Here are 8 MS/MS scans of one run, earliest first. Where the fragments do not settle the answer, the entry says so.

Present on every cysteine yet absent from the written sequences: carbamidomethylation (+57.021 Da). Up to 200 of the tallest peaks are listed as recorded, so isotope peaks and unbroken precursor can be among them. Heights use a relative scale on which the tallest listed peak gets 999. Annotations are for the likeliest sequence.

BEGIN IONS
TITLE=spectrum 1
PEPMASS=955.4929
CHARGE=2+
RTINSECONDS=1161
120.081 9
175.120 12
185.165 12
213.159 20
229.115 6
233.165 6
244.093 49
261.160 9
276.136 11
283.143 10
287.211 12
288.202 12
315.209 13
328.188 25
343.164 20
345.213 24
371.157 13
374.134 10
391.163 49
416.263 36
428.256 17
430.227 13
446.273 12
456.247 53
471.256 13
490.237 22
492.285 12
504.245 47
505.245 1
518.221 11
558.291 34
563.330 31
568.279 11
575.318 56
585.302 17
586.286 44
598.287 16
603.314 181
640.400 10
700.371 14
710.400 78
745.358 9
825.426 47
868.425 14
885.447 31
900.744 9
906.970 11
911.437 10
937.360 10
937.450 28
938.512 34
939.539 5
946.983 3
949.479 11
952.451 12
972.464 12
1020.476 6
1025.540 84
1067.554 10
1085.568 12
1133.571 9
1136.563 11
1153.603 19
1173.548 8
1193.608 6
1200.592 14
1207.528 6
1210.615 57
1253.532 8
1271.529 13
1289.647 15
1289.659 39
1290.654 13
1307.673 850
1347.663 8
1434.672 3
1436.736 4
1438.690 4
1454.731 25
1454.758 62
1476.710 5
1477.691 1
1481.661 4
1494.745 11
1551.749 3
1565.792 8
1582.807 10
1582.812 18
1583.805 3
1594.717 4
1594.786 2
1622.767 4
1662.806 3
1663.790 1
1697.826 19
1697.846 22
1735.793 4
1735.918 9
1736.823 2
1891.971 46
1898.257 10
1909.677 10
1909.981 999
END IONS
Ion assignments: 175.120: y1 +R; 288.202: y2 +L; 416.263: y4 +GA; 563.330: y5 +F; 710.400: y6 +F; 825.426: y7 +D; 938.512: y8 +I; 1025.540: y9 +S; 1153.603: y10 +Q; 1210.615: y11 +G; 1307.673: y12 +P; 1454.731: y13 +F; 1582.807: y14 +Q; 1697.826: y15 +D; 213.159: b2 +LV; 328.188: b3 +D; 456.247: b4 +Q; 603.314: b5 +F; 700.371: b6 +P; 885.447: b8 +GQ; 972.464: b9 +S; 1085.568: b10 +I; 1200.592: b11 +D; 1347.663: b12 +F; 1494.745: b13 +F; 1551.749: b14 +G; 1622.767: b15 +A; 1136.563: y10-NH3; 1193.608: y11-NH3; 1289.659: y12-H2O; 1436.736: y13-H2O; 1565.792: y14-NH3; 585.302: b5-H2O; 586.286: b5-NH3; 868.425: b8-NH3; 1067.554: b10-H2O; 1476.710: b13-H2O; 1477.691: b13-NH3; 185.165: a2; 575.318: a5; 1594.786: a15; 946.983: parent-NH3++; 1909.981: parent; 244.093: int DQ; 276.136: int QF; 343.164: int VDQ; 391.163: int DQF; 598.287: int PGQSID; 120.081: imm F; 1290.654: y12-H2O isotope; 1583.805: y14 isotope
Leading candidate: LVDQFPGQSIDFFGALR (99%)
Calculated mass: 1908.9734 Da

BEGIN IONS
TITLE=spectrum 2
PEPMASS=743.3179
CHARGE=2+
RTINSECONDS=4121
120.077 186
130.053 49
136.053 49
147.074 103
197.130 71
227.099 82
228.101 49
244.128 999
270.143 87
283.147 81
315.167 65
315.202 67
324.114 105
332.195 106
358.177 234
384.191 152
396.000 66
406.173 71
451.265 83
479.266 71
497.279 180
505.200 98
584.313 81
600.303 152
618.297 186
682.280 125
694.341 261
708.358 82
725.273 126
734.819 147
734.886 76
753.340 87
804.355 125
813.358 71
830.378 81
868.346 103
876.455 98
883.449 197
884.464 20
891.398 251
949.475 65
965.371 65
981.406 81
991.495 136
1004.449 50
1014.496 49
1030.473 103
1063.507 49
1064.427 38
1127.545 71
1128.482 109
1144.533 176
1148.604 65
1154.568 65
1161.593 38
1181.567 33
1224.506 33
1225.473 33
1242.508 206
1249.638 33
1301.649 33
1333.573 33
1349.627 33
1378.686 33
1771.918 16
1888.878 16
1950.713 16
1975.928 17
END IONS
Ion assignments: 147.074: y1 +Q; 244.128: y2 +P; 358.177: y3 +N; 505.200: y4 +M[Oxidation]; 618.297: y5 +L; 804.355: y7 +DA; 891.398: y8 +S; 315.167: b3 +NSL; 682.280: b6 +S[Phospho]LS; 868.346: b8 +DA; 1128.482: b10 +LM[Oxidation]; 1242.508: b11 +N; 227.099: y2-NH3; 384.191: b4-H3PO4; 497.279: b5-H3PO4; 584.313: b6-H3PO4; 883.449: b9-H3PO4; 1030.473: b10-H3PO4; 1144.533: b11-H3PO4; 1224.506: b11-H2O; 1225.473: b11-NH3; 694.341: parent-H3PO4++; 734.819: parent-NH3++
Leading candidate: NSLS[Phospho]LSDALM[Oxidation]NPQ (95%)
Calculated mass: 1484.6218 Da

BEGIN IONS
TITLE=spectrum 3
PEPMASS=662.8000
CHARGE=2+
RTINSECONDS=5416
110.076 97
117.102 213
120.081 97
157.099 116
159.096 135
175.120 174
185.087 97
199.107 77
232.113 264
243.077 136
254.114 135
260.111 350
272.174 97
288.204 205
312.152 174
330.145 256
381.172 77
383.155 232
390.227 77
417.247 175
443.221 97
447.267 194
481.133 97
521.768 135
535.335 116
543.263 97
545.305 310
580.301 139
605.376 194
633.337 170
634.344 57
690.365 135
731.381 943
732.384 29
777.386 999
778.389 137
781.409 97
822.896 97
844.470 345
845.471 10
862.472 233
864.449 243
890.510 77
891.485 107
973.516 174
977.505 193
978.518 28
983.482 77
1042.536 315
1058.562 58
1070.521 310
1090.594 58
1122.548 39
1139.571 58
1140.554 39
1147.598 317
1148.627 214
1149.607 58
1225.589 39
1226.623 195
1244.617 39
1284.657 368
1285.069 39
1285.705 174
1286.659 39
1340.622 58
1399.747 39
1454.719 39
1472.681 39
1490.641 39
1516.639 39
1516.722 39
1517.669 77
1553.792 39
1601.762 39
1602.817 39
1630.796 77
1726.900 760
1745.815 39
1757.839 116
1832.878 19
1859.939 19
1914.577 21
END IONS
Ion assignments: 175.120: y1 +R; 288.204: y2 +I; 417.247: y3 +E; 545.305: y4 +Q; 731.381: y5 +W; 844.470: y6 +I; 973.516: y7 +E; 481.133: b4; 1042.536: y8-H3PO4; 521.768: y8-H3PO4++; 254.114: b3-H3PO4; 383.155: b4-H3PO4; 157.099: a2; 732.384: y5 isotope; 845.471: y6 isotope
Leading candidate: SPS[Phospho]EIWQEIR (98%)
Calculated mass: 1323.5860 Da
Likely interfering peptide: VCPTMLHGLDAGEAFIVR (3+, m/z 662.67): 605.376: y5; 977.505: y9; 1090.594: y10; 1726.900: y16

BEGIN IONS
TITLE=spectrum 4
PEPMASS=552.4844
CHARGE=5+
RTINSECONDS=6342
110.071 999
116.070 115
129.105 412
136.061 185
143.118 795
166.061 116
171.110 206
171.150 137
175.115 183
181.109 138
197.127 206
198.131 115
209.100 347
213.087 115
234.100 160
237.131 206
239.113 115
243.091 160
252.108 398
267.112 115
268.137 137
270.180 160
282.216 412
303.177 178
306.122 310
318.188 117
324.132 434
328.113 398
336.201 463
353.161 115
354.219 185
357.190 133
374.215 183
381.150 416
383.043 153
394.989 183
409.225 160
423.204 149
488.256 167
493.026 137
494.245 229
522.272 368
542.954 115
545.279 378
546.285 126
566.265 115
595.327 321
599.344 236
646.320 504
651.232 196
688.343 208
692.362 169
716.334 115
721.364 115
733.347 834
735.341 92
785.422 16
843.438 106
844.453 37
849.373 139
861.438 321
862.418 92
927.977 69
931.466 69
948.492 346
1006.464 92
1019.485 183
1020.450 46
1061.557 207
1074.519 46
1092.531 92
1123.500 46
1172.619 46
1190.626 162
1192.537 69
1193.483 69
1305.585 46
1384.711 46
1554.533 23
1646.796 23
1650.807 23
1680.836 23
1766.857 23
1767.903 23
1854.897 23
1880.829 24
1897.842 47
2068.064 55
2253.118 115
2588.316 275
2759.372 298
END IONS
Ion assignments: 303.177: y3 +GAR; 374.215: y4 +A; 488.256: y5 +N; 545.279: y6 +G; 646.320: y7 +T; 733.347: y8 +S; 861.438: y9 +K; 948.492: y10 +S; 1061.557: y11 +L; 1190.626: y12 +E; 1384.711: y14 +GH; 721.364: y15++ +G; 785.422: y16++ +K; 542.954: y17+++ +G; 927.977: y19++ +DL; 2253.118: y23; 2588.316: y26 +VVH; 171.110: b2 +AV; 270.180: b3 +V; 692.362: b7; 1019.485: b10 +PDD; 357.190: y4-NH3; 716.334: y8-NH3; 843.438: y9-H2O; 931.466: y10-NH3; 1172.619: y12-H2O; 143.118: a2; 213.087: int DP; 252.108: int GGH; 324.132: int HAD; 328.113: int DPD; 336.201: int VVH; 381.150: int GGHE; 110.071: imm H; 546.285: y6 isotope
Leading candidate: AVVVHADPDDLGKGGHELSKSTGNAGAR (99%)
Calculated mass: 2757.3794 Da

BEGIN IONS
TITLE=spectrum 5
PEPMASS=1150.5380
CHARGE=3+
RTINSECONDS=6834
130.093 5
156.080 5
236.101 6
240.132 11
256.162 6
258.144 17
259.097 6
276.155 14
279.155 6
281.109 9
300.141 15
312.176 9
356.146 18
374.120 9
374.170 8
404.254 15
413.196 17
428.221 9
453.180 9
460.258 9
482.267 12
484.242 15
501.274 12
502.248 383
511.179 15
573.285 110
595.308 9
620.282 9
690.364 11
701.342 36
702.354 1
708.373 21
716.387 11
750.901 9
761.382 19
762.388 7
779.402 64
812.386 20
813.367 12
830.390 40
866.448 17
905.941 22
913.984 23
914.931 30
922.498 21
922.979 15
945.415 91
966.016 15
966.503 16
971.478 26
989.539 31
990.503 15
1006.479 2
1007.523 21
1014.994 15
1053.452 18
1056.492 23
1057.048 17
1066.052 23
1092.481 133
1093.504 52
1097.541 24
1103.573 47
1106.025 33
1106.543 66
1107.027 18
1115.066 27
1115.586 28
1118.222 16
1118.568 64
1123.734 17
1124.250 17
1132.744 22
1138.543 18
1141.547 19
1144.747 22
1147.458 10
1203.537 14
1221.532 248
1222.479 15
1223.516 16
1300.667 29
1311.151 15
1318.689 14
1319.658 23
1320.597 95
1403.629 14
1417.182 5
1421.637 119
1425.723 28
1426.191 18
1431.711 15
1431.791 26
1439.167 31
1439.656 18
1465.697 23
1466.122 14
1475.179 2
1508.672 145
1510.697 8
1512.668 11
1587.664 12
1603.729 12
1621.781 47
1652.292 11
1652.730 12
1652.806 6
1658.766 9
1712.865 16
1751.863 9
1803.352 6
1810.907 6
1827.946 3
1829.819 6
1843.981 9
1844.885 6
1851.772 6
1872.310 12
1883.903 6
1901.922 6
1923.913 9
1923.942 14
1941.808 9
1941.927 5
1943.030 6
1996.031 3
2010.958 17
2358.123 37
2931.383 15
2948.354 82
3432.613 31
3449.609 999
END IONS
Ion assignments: 276.155: y2 +EK; 502.248: y4 +PE; 573.285: y5 +A; 701.342: y6 +Q; 830.390: y7 +E; 945.415: y8 +D; 1092.481: y9 +F; 1221.532: y10 +E; 1320.597: y11 +V; 1421.637: y12 +T; 1508.672: y13 +S; 1621.781: y14 +L; 708.373: b7; 779.402: b8 +A; 989.539: b10 +PI; 1103.573: b11 +N; 1318.689: b13 +SQ; 716.387: b14++ +L; 914.931: b17++ +S[Phospho]TE; 1941.927: b18 +L; 971.478: b18++; 1014.994: b19++ +S; 2358.123: b22 +TVE; 1439.167: b26++; 2948.354: b27 +A; 258.144: y2-H2O; 484.242: y4-H2O; 812.386: y7-H2O; 813.367: y7-NH3; 1203.537: y10-H2O; 1403.629: y12-H2O; 1603.729: y14-H2O; 1652.292: y30-NH3++; 690.364: b7-H2O; 761.382: b8-H2O; 1300.667: b13-H2O; 750.901: b15-H3PO4++; 1843.981: b18-H3PO4; 1923.942: b18-H2O; 922.498: b18-H3PO4++; 2010.958: b19-H2O; 966.016: b19-H3PO4++; 1006.479: b19-NH3++; 1056.492: b20-H2O++; 1066.052: b21-H3PO4++; 1106.025: b21-H2O++; 1106.543: b21-NH3++; 2931.383: b27-NH3; 1465.697: b27-H2O++; 3449.609: parent; 356.146: int PEE; 511.179: int LS[Phospho]TE; 762.388: b8-H2O isotope; 1439.656: b26++ isotope; 1652.806: y30-NH3++ isotope
Leading candidate: EGLASIHAPINSQLS[Phospho]TELSTVEFDEQAPEEK (75%) / EGLASIHAPINSQLST[Phospho]ELSTVEFDEQAPEEK (20%)

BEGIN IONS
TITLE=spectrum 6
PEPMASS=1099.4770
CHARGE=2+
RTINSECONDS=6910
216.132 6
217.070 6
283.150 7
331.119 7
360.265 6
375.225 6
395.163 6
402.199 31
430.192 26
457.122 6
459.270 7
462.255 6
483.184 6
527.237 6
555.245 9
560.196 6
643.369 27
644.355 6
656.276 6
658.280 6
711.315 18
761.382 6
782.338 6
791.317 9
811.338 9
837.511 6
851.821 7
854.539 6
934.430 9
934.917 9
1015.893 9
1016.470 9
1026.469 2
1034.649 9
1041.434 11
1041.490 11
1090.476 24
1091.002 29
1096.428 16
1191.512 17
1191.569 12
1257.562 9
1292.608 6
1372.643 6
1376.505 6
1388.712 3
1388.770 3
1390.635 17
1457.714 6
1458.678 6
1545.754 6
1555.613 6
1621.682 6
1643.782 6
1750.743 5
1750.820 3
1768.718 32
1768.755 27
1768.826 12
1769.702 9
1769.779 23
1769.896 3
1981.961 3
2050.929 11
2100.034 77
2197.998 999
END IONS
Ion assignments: 375.225: y3 +KVE; 462.255: y4 +S; 1292.608: y12; 1768.755: y16; 934.430: y17++ +V; 331.119: b3 +SEN; 430.192: b4 +V; 527.237: b5 +P; 761.382: y7-H2O; 1750.743: y16-H2O; 402.199: a4; 1090.476: parent-H2O++
Leading candidate: SENVPTT[Phospho]PTPDAESETSKVE (15%) / SENVPTTPTPDAESETS[Phospho]KVE (10%) / SENVPTTPTPDAES[Phospho]ETSKVE (10%) / SENVPTTPT[Phospho]PDAESETSKVE (10%) / anything else (55%)

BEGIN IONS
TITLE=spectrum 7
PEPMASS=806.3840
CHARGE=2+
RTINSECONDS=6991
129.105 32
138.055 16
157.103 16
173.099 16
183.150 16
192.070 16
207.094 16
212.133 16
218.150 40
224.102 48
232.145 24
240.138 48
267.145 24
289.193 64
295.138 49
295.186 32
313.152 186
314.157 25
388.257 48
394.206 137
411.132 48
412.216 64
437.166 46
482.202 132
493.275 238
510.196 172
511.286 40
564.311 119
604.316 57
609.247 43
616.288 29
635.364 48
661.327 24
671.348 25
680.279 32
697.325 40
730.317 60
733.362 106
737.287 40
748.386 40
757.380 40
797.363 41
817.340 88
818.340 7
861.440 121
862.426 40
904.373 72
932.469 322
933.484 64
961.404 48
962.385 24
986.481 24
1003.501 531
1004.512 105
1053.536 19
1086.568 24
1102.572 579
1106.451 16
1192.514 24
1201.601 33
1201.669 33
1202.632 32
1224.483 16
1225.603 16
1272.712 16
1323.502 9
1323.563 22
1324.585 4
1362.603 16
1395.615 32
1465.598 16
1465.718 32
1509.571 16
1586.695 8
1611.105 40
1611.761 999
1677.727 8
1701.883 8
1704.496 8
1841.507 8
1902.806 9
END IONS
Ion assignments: 218.150: y2 +AK; 289.193: y3 +A; 388.257: y4 +V; 733.362: y7 +ESE; 861.440: y8 +Q; 932.469: y9 +A; 1003.501: y10 +A; 1102.572: y11 +V; 411.132: b4; 510.196: b5 +V; 1323.563: b13; 986.481: y10-NH3; 671.348: y14-H3PO4++; 313.152: b4-H3PO4; 412.216: b5-H3PO4; 511.286: b6-H3PO4; 1225.603: b13-H3PO4; 482.202: a5; 1611.761: parent; 314.157: b4-H3PO4 isotope; 1004.512: y10 isotope
Leading candidate: ATS[Phospho]AVVAAQESEVAAK (90%) / AT[Phospho]SAVVAAQESEVAAK (10%)
Calculated mass: 1610.7553 Da

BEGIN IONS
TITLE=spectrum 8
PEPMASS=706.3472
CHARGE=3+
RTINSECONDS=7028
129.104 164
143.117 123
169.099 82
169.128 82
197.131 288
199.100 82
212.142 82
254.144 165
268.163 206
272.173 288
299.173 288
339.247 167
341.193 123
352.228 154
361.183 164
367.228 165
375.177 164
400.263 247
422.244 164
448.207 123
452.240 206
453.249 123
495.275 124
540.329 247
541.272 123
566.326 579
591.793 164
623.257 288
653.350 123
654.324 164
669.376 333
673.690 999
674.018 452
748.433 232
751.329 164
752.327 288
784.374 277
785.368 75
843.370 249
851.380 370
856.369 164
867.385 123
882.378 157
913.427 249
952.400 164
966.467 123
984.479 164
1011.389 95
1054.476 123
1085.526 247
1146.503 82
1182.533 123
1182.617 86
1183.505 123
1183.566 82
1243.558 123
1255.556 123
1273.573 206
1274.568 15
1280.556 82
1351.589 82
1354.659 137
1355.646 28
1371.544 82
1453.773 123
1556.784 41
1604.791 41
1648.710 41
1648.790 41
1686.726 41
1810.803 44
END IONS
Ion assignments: 400.263: y3 +PRK; 882.378: y7; 1183.505: y10 +TAE; 1280.556: y11 +P; 1351.589: y12 +A; 197.131: b2 +VP; 268.163: b3 +A; 367.228: b4 +V; 566.326: b6 +QA; 129.104: y1-H2O; 540.329: y5-H3PO4; 669.376: y6-H3PO4; 375.177: y6-H2O++; 913.427: y8-H3PO4; 984.479: y9-H3PO4; 1085.526: y10-H3PO4; 591.793: y11-H3PO4++; 1354.659: y13-H3PO4; 867.385: y16-NH3++; 748.433: b8-H2O; 673.690: parent-H3PO4+++; 169.099: int PA; 299.173: int AVQ
Leading candidate: VPAVQAVTAPTAEDEAS[Phospho]PRK (99%)
Calculated mass: 2116.0202 Da

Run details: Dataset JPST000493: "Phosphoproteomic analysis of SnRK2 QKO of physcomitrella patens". Sample conditions: organism: Physcomitrella patens. The peptides result from digestion with trypsin. Recorded on TripleTOF 5600.